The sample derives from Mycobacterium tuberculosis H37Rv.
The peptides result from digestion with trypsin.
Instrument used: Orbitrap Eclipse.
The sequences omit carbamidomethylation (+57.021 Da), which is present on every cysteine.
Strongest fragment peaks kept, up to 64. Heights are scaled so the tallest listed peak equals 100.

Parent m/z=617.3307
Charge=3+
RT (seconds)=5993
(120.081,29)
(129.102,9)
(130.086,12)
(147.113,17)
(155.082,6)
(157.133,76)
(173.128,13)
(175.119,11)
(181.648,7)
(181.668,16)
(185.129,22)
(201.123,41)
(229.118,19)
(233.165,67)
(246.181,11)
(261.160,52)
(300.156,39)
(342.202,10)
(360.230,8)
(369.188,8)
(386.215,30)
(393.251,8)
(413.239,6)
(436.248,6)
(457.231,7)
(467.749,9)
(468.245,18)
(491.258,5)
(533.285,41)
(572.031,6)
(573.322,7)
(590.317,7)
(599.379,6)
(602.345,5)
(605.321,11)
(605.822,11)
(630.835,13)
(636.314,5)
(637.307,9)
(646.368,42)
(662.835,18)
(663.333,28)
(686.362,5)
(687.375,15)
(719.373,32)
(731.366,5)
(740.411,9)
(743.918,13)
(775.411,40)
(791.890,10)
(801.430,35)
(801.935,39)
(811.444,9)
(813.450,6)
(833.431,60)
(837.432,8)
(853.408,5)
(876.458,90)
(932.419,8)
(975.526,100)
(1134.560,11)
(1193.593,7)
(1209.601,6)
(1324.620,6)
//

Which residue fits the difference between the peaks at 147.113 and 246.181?
Measured gap 99.068 versus residue mass 99.068: a match to valine (V).

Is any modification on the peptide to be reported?
Yes; oxidation on M12.

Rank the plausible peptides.
ALDLLDISRPTM[Oxidation]DFVK
Estimated probability: 0.99

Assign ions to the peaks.
ion	m/z
Imm-F	120.081
y1-H2O	129.102
y1-NH3	130.086
y1	147.113
a2	157.133
b2	185.129
y2	246.181
b3	300.156
int. LDL	342.202
y3	393.251
b4	413.239
int. DLLD	457.231
y10-CH4SO 2+	573.322
y10 2+	605.321
y10 2+ 13C	605.822
y11-CH4SO 2+	630.835
y5-H2O	637.307
y11 2+	662.835
y11 2+ 13C	663.333
y12-CH4SO 2+	687.375
y12 2+	719.373
y14-CH4SO 2+	801.430
y14-CH4SO 2+ 13C	801.935
y14 2+	833.431
y7	853.408

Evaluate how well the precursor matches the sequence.
Calc. m/z 617.3291, error +2.6 ppm.